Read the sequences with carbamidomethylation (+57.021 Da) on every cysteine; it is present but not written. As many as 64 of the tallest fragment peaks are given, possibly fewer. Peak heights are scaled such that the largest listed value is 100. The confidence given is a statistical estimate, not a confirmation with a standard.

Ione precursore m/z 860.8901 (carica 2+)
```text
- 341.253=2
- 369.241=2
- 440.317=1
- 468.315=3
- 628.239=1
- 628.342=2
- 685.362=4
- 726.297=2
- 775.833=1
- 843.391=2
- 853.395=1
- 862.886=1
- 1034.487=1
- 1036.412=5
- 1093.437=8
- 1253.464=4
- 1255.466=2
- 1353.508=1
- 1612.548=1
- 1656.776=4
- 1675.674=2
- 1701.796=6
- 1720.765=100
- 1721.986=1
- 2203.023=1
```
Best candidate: IGVVVCGPGGM(+15.99)CDEVR (confidence 0.85)
Mods: oxidation on M11 | Theoretical neutral mass: 1719.7742 Da | Precursor error: -5.0 ppm | Cleavages seen: 6 of 15 | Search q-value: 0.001 | From protein: FAD-binding FR-type domain-containing protein (PDIGIT_LOCUS5382, A0A9W4XKY4) | Residues: 655-670 | Taxon: Periconia digitata | Precursor neutral mass: 1719.766 Da | Residues the ladder does not order: I1-G2, P8-R16
Fragment ions:
parent	1720.765
y10	1093.437
y9	1036.412
y11	1253.464
b7	685.362
b5	468.315
b6	628.342
b4	369.241
a4	341.253
y13++	726.297
a5	440.317
y14++	775.833

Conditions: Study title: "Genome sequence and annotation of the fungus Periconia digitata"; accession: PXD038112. The biological source of the sample is Periconia digitata. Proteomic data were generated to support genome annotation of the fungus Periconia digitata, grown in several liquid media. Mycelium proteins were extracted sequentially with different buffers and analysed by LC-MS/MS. Sample conditions: strain: Y3 (CNCM I-4278); material: mycelium. The proteins were cleaved with trypsin. The instrument in this experiment was timsTOF Pro.